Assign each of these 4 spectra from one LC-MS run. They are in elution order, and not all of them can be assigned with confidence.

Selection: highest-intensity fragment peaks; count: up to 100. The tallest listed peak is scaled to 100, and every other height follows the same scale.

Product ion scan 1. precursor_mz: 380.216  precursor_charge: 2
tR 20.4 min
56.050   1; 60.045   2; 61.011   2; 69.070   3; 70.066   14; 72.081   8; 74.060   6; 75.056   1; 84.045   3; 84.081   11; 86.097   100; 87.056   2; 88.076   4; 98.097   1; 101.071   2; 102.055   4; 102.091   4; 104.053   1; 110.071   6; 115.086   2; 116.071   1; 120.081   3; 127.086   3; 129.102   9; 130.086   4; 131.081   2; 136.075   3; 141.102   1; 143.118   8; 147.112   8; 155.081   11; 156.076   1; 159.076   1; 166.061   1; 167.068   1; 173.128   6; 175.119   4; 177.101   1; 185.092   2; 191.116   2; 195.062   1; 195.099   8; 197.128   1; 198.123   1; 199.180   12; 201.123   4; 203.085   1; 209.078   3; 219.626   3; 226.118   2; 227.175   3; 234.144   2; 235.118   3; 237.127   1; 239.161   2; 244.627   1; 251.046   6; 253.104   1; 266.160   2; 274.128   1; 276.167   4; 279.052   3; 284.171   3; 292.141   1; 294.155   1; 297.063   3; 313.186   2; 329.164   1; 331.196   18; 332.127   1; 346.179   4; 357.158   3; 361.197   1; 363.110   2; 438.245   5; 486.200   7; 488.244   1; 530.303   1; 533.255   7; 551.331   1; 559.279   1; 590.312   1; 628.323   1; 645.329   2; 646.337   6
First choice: ILSDPSK - 95%
Share of listed intensity explained: 54%
Explained peaks: y1 +K 147.112, y2 +S 234.144, y3 +P 331.196, y5 +SD 533.255, y6 +L 646.337, b2 +IL 227.175, y1-18 129.102, y1-17 130.086, y3-18 313.186, y6-18 628.323, a2 199.180, internal-LS-28 173.128, internal-PS 185.092, internal-LS 201.123, imm S 60.045, imm P 70.066, imm K-17 84.081, imm L/I 86.097

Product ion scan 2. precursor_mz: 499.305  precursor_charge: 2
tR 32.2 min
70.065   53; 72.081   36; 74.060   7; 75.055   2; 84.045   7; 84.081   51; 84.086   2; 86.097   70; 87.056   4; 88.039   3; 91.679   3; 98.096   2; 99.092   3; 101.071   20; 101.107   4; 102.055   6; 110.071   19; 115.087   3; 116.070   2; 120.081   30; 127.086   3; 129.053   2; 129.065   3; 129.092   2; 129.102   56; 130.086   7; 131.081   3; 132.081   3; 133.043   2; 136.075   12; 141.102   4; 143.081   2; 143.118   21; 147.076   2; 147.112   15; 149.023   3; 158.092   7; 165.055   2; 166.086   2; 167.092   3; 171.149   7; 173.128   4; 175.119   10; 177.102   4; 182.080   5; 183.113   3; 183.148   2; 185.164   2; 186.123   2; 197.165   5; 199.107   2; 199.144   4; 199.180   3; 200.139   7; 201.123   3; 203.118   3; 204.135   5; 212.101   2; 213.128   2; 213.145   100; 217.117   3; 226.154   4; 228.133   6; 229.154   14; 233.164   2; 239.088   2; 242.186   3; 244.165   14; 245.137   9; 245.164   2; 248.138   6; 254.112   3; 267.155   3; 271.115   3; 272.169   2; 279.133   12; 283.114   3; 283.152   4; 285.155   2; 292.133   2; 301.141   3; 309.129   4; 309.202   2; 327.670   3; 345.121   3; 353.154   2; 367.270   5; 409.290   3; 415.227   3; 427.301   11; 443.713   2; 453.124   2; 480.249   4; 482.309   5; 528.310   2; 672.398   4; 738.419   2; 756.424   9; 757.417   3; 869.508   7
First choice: KLDLLGNPK - 70%
Explained peaks: y1 +K 147.112, y2 +P 244.165, y4 +GN 415.227, y5 +L 528.310, y7 +DL 756.424, y8 +L 869.508, b2 +KL 242.186, y1-18 129.102, y1-17 130.086, y2-18 226.154, y7-18 738.419, a1 101.107, internal-LGN 285.155, imm P 70.065, imm K-17 84.081, imm L/I 86.097, imm N 87.056, imm D 88.039

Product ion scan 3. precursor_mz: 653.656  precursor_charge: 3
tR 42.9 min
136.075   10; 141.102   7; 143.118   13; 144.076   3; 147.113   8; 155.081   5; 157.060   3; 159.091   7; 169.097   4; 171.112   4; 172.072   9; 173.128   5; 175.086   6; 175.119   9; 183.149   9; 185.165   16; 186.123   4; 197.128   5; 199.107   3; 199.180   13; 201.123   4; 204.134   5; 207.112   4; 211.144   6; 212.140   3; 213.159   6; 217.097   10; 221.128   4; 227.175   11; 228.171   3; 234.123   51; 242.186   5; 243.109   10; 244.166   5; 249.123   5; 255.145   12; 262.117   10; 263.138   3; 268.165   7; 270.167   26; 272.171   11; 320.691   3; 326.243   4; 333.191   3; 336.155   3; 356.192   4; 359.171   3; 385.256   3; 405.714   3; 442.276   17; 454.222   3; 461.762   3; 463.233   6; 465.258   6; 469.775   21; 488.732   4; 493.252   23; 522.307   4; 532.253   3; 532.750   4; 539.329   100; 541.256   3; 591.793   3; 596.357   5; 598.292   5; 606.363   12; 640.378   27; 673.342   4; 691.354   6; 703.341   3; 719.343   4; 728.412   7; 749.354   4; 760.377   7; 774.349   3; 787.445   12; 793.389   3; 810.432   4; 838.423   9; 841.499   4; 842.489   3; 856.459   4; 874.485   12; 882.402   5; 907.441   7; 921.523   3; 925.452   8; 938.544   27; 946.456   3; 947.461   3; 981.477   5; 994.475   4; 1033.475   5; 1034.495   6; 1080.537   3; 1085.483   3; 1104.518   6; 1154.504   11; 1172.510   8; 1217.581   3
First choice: (cam)-GGALHPTFSC(cam)SFTPGLPR - 75%
Explained peaks: y1 +R 175.119, y2 +P 272.171, y3 +L 385.256, y4 +G 442.276, y5 +P 539.329, y5^2+ 270.167, y6 +T 640.378, y6^2+ 320.691, y7 +F 787.445, y8 +S 874.485, b2 +(cam)-GG 172.072, b3 +A 243.109, b4 +L 356.192, b5 +H 493.252, b7 +PT 691.354, b8 +F 838.423, b9 +S 925.452, b9^2+ 463.233, b10 +C(cam) 1085.483, b11 +S 1172.510, y2-17 255.145, y5-17 522.307, y8-18 856.459, y10-17 1104.518, y14-18^2+ 793.389, b7-18 673.342, b9-18 907.441, b9-18^2+ 454.222, b11-18 1154.504, a2 144.076, a5 465.258, internal-GL-28 143.118, internal-PG 155.081, internal-GL 171.112, internal-LP-28 183.149, internal-PT 199.107, internal-LP 211.144, internal-TF-28 221.128, internal-TF 249.123, internal-PGL 268.165, internal-TFS 336.155

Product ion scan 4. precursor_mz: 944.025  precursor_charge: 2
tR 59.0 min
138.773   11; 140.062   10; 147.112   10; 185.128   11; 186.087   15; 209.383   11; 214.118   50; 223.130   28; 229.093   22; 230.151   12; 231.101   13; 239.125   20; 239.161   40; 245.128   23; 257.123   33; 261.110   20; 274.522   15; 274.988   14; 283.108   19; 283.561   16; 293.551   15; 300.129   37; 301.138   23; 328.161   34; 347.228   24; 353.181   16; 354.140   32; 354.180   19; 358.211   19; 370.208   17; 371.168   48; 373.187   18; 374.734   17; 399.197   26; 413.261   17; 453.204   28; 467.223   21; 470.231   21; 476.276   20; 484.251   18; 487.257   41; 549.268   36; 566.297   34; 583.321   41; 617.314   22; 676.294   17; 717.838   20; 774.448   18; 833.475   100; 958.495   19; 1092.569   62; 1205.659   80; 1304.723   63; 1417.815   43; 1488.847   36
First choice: VNNAALVIMQPFLEVTK - 99%
Share of listed intensity explained: 65%
Explained peaks: y1 +K 147.112, y3 +VT 347.228, y4 +E 476.276, y7 +PFL 833.475, y9 +MQ 1092.569, y10 +I 1205.659, y11 +V 1304.723, y12 +L 1417.815, y13 +A 1488.847, b2 +VN 214.118, b3 +N 328.161, b4 +A 399.197, b5 +A 470.231, b6 +L 583.321, y2-18 230.151, b5-17 453.204, b6-17 566.297, internal-AL 185.128, internal-NA 186.087, internal-NN 229.093, internal-PF 245.128, internal-NAA 257.123, internal-NNA 300.129, internal-PFL 358.211, internal-NAAL 370.208, internal-NNAA 371.168, internal-IMQ 373.187, internal-PFLE 487.257

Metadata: Experimental condition: material: lung. Proteins were digested with trypsin. Fragmentation used: HCD.